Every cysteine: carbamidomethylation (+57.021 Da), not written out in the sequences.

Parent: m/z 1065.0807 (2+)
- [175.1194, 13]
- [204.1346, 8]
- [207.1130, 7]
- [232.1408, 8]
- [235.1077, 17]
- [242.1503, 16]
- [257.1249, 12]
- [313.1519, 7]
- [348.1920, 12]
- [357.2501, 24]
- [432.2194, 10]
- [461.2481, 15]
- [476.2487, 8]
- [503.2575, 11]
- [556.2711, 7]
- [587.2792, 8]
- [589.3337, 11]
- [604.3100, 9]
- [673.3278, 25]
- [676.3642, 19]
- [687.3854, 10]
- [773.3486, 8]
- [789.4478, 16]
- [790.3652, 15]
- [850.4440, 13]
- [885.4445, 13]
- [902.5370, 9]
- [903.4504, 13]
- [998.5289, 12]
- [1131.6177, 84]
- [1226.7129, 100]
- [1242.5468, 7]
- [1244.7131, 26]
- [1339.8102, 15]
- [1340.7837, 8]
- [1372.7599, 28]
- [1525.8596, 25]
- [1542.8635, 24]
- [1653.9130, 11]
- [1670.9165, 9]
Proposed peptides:
1. GSSVQQGLQLPAIYALAAEGR, fairly high, 90%
Mass error: +9.0 ppm; Measured neutral mass: 2128.147 Da; Cleavage: one end was not made by the enzyme; Stretches of unproven order: G1-Q5, G7-L8, P11-I13, A15-L16, A18-E19
Peak labels: 175.1194 y1 | 207.1130 int YA-CO | 232.1408 y2 | 235.1077 int YA | 242.1503 int LQ | 257.1249 int QQ | 313.1519 b4-H2O | 348.1920 int AIY | 432.2194 y4 | 503.2575 y5 | 587.2792 b6 | 687.3854 y7 | 850.4440 y8 | 885.4445 b9 | 998.5289 b10 | 1131.6177 y11 | 1244.7131 y12 | 1372.7599 y13 | 1542.8635 y15 | 1653.9130 y16-NH3 | 1670.9165 y16

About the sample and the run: Sample details: organism: Synechococcus; treatment: cyanophage infection. Proteins were proteolysed with trypsin. MS/MS on Q Exactive, fragmentation by HCD.